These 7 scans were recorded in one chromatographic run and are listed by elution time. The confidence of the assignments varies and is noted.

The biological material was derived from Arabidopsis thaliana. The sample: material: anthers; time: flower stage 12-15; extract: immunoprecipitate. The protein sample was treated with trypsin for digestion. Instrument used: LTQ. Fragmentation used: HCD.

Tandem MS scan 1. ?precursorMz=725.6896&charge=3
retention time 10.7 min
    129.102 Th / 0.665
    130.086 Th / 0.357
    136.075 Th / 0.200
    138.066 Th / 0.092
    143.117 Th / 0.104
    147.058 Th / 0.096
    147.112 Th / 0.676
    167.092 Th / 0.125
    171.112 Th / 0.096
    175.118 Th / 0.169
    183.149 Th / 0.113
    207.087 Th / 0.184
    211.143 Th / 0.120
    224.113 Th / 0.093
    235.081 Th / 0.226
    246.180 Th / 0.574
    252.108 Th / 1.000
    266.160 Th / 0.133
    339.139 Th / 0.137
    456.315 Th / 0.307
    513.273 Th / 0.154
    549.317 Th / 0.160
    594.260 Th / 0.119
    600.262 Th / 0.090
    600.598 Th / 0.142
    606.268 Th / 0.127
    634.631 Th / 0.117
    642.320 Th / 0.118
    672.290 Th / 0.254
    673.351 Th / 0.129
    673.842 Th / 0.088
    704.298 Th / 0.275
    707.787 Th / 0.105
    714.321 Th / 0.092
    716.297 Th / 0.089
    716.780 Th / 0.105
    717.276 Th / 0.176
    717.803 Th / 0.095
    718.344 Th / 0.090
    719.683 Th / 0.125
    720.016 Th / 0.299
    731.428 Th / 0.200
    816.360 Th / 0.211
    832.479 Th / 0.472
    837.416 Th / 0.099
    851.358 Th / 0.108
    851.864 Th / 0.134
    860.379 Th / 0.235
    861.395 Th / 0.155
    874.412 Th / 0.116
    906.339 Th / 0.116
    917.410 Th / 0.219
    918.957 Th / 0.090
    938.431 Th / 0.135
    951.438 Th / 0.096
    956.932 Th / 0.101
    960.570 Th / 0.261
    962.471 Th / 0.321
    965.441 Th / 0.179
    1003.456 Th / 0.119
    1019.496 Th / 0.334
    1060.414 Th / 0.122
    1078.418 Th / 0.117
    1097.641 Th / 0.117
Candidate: HNSYTC(pam)EATHKTSTSPIVK, likely
Annotated peaks: y(1)-H2O at 129.102 | y(1)-NH3 at 130.086 | immonium Y at 136.075 | y(1) at 147.112 | int(PI-CO) at 183.149 | int(PI) at 211.143 | a(2) at 224.113 | b(2)-NH3 at 235.081 | y(2) at 246.180 | b(2) at 252.108 | int(HK) at 266.160 | b(3) at 339.139 | y(4) at 456.315 | y(10)++ at 549.317 | b(11)++ at 672.290 | p-H2O+++ at 719.683 | p-NH3+++ at 720.016 | y(7) at 731.428 | y(8) at 832.479 | y(15)++ at 837.416 | b(15)-H2O++ at 851.358 | b(15)-NH3++ at 851.864 | b(15)++ at 860.379 | b(7) at 906.339 | y(16)++ at 918.957 | b(17)-NH3++ at 956.932 | y(9) at 960.570 | y(17)++ at 962.471 | b(17)++ at 965.441 | y(18)++ at 1019.496 | b(9)-H2O at 1060.414 | b(9) at 1078.418

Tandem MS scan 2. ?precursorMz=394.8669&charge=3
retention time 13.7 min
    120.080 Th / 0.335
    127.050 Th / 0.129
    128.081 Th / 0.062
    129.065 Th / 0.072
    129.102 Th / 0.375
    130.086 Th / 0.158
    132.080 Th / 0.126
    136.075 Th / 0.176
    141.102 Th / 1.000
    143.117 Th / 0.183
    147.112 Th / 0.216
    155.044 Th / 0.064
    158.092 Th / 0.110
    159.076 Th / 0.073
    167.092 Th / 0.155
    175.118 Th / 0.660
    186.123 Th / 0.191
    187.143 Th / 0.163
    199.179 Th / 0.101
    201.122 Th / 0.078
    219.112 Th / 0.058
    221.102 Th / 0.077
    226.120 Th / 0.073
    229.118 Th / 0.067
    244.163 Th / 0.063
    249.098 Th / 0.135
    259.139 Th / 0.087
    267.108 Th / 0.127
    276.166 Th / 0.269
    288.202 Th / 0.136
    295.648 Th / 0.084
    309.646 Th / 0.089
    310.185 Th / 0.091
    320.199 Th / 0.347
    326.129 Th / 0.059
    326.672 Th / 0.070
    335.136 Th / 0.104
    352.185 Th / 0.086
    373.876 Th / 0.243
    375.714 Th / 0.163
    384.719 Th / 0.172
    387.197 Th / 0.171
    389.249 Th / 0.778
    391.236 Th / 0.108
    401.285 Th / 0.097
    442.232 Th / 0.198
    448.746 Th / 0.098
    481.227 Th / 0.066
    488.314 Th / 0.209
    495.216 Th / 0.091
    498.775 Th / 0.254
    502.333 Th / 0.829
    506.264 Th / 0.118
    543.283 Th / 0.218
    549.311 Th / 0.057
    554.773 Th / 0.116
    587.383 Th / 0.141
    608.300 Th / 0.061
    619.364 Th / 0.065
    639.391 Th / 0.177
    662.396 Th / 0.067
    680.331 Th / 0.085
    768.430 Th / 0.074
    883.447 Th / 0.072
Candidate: GNDDH(cam)VSLIR, likely
Annotated peaks: b(2)-NH3 at 155.044 | y(1)-NH3 at 158.092 | y(1) at 175.118 | y(2) at 288.202 | y(6)++ at 391.236 | y(3) at 401.285 | y(7)++ at 448.746 | y(4) at 488.314 | y(8)++ at 506.264 | y(9)-NH3++ at 554.773 | y(5) at 587.383

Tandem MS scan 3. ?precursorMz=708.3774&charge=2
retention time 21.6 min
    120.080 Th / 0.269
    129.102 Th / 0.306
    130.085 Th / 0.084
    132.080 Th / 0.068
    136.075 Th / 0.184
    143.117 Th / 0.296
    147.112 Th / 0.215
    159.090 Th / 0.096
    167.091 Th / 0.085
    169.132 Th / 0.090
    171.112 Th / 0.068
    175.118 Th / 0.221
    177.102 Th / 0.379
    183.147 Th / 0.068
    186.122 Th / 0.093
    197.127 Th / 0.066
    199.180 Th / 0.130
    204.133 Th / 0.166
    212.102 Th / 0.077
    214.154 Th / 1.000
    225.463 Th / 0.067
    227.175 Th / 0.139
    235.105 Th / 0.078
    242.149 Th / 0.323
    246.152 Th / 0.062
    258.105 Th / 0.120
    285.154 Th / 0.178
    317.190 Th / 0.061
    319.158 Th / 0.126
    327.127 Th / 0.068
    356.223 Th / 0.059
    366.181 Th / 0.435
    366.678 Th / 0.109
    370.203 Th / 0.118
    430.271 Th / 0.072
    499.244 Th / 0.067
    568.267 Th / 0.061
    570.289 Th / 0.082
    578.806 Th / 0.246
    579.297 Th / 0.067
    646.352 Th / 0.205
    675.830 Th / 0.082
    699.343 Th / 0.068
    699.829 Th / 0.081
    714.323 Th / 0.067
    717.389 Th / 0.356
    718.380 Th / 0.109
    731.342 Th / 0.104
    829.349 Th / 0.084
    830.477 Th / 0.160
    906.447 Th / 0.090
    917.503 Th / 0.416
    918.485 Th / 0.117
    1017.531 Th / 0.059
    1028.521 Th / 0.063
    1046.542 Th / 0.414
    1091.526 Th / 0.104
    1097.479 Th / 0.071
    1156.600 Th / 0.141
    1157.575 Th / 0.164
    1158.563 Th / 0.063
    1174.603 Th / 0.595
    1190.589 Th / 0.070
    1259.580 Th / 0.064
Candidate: (cam)-ALQESLASELAAR, toss-up
Annotated peaks: y(1) at 175.118 | a(2) at 214.154 | b(2) at 242.149 | y(2) at 246.152 | int(QE) at 258.105 | y(3) at 317.190 | b(3) at 370.203 | y(4) at 430.271 | b(4) at 499.244 | b(5)-H2O at 568.267 | y(11)-H2O++ at 578.806 | y(11)-NH3++ at 579.297 | y(6) at 646.352 | y(7) at 717.389 | y(8) at 830.477 | y(9) at 917.503 | y(10)-H2O at 1028.521 | y(10) at 1046.542 | y(11)-H2O at 1156.600 | y(11)-NH3 at 1157.575 | y(11) at 1174.603

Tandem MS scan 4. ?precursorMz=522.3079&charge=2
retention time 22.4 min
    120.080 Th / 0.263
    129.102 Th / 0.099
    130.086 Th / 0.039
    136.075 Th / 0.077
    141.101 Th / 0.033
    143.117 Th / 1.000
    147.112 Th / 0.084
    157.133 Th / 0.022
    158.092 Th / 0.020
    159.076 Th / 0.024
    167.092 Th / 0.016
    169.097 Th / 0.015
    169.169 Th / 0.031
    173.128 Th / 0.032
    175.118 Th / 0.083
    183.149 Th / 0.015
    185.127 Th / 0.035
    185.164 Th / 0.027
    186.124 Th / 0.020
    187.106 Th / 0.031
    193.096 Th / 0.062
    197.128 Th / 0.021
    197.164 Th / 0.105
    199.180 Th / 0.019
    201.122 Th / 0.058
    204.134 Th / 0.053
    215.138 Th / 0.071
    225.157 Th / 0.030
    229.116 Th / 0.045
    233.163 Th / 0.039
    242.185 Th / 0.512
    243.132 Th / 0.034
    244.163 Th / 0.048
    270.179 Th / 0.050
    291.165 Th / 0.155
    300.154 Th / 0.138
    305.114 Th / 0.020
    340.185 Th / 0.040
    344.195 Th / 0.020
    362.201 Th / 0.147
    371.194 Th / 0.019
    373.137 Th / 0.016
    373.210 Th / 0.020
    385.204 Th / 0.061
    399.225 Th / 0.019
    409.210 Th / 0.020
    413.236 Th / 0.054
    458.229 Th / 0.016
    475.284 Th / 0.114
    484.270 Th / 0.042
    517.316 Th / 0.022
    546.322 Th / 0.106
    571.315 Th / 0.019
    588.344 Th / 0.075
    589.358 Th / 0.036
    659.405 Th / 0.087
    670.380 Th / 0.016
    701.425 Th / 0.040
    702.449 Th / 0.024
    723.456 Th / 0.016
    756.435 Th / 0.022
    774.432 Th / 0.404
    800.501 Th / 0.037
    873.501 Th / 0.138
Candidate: (cam)-LVDLALASGK, very likely
Theoretical neutral mass: 1042.6023 Da; Bond coverage: 9 of 9; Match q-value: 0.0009; Order taken from the database: none
Annotated peaks: y(1)-H2O at 129.102 | y(1)-NH3 at 130.086 | a(1) at 143.117 | y(1) at 147.112 | int(LA-CO) at 157.133 | int(AS) at 159.076 | int(LA) at 185.127 | y(2)-H2O at 186.124 | y(2)-NH3 at 187.106 | int(DL-CO) at 201.122 | y(2) at 204.134 | int(DL) at 229.116 | a(2) at 242.185 | b(2) at 270.179 | y(3) at 291.165 | int(DLA) at 300.154 | y(4)-H2O at 344.195 | y(4) at 362.201 | b(3) at 385.204 | int(DLAL) at 413.236 | y(5) at 475.284 | y(6) at 546.322 | y(7) at 659.405 | y(8) at 774.432 | y(9) at 873.501

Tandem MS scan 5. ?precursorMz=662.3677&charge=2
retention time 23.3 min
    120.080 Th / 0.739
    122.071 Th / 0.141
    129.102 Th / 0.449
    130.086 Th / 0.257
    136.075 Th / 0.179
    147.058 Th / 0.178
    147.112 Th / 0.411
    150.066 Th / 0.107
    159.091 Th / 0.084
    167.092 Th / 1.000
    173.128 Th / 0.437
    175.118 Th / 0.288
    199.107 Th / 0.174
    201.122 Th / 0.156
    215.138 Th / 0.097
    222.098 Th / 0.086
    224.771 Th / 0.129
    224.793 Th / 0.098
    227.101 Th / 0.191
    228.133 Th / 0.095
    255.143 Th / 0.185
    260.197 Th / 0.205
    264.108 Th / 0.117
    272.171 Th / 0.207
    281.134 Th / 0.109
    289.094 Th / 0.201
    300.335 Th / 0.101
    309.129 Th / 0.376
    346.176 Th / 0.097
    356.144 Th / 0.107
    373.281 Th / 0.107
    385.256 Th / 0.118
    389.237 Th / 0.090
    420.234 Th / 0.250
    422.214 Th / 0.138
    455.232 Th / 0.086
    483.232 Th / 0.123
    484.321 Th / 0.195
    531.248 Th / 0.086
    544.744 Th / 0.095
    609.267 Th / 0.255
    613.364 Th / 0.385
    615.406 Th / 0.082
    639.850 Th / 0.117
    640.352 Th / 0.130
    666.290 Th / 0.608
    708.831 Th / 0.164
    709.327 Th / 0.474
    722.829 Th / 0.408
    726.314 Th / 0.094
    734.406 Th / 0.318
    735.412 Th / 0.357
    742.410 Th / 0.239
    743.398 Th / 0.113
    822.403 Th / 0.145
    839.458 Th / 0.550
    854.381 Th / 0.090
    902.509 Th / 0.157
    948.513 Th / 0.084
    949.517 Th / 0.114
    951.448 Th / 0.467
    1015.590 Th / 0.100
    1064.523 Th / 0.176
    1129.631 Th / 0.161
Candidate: H(cam)NITADIELIK, toss-up; or (cam)-HNITADIELIK, toss-up
Annotated peaks (best match): y(1)-H2O at 129.102 | y(1)-NH3 at 130.086 | y(1) at 147.112 | a(1) at 167.092 | y(2) at 260.197 | a(2) at 281.134 | b(2) at 309.129 | y(3) at 373.281 | b(3) at 422.214 | y(4)-H2O at 484.321 | y(5) at 615.406 | b(6) at 709.327 | b(7) at 822.403 | y(8) at 902.509 | b(8) at 951.448 | y(9) at 1015.590 | b(9) at 1064.523 | y(10) at 1129.631

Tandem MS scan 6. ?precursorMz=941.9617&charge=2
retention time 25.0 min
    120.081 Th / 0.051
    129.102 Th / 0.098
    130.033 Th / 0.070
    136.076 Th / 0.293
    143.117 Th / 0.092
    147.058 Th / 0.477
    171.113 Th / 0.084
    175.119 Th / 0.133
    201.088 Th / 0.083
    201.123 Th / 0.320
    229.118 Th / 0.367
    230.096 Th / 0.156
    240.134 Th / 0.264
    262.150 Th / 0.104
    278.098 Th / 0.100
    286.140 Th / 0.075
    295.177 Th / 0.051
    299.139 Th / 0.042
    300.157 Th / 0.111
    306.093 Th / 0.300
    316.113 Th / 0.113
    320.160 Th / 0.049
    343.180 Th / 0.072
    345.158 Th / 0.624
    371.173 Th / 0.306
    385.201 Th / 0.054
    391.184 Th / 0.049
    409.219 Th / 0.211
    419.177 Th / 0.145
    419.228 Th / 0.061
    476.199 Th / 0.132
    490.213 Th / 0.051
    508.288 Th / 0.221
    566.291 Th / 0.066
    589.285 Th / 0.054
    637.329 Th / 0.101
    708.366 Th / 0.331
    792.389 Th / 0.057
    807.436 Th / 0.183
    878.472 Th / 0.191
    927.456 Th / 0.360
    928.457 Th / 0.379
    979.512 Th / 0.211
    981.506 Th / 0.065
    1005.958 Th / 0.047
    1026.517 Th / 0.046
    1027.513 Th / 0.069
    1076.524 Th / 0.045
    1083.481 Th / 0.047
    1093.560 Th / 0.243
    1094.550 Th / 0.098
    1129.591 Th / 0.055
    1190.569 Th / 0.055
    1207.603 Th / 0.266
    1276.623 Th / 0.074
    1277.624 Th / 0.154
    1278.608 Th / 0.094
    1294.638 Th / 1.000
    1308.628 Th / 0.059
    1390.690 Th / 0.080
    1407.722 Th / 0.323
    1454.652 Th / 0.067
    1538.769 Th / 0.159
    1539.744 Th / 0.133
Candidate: AVC(pam)MISNNTAVAEVFSR, very likely
Theoretical neutral mass: 1881.9077 Da; Bond coverage: 15 of 16; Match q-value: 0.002; Order taken from the database: A1-V2
Annotated peaks: immonium F at 120.081 | a(2) at 143.117 | b(2) at 171.113 | y(1) at 175.119 | int(AE) at 201.088 | int(IS) at 201.123 | int(EV) at 229.118 | y(2) at 262.150 | int(C(pam)M-CO) at 278.098 | int(VAE) at 300.157 | int(C(pam)M) at 306.093 | b(3) at 345.158 | y(3) at 409.219 | int(C(pam)MI) at 419.177 | b(4) at 476.199 | y(4) at 508.288 | b(5) at 589.285 | y(5) at 637.329 | y(6) at 708.366 | y(7) at 807.436 | y(8) at 878.472 | y(9) at 979.512 | y(10) at 1093.560 | y(11)-NH3 at 1190.569 | y(11) at 1207.603 | y(12)-H2O at 1276.623 | y(12) at 1294.638 | y(13)-NH3 at 1390.690 | y(13) at 1407.722 | y(14) at 1538.769

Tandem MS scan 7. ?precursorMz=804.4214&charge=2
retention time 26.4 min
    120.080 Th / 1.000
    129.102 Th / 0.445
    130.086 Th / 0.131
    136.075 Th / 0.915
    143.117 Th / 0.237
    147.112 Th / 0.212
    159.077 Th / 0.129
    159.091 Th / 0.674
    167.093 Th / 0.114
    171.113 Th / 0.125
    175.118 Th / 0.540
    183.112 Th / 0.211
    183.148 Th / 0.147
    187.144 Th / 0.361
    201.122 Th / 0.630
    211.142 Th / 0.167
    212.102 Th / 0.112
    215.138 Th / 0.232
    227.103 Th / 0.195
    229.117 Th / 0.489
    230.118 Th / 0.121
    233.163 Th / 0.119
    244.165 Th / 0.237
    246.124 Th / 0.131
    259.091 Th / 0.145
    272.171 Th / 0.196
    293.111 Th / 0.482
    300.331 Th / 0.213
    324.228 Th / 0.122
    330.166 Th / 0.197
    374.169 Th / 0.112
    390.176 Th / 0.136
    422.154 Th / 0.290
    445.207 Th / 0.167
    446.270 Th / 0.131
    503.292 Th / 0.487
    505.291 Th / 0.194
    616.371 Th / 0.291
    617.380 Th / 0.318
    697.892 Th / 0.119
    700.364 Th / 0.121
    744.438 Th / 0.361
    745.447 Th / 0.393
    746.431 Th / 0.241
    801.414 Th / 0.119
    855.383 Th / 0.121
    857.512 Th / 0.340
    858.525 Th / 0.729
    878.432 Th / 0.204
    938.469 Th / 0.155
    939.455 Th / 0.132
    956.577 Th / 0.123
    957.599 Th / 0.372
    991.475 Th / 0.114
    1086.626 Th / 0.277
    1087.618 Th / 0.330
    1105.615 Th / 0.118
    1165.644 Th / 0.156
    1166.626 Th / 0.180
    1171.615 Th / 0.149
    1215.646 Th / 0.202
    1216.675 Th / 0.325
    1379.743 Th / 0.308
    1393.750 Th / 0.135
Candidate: EVYEEVLQIGSALR selected as M+2, likely; or EVYEEVLQ(deam)IGSALR selected as M+1, long shot
Annotated peaks (best match): immonium Y at 136.075 | y(1) at 175.118 | a(2) at 201.122 | b(2) at 229.117 | b(3)-H2O at 374.169 | int(YEE) at 422.154 | y(4) at 446.270 | y(5) at 503.292 | y(6) at 616.371 | y(7) at 744.438 | y(7) iso1 at 745.447 | y(8) at 857.512 | y(9) at 956.577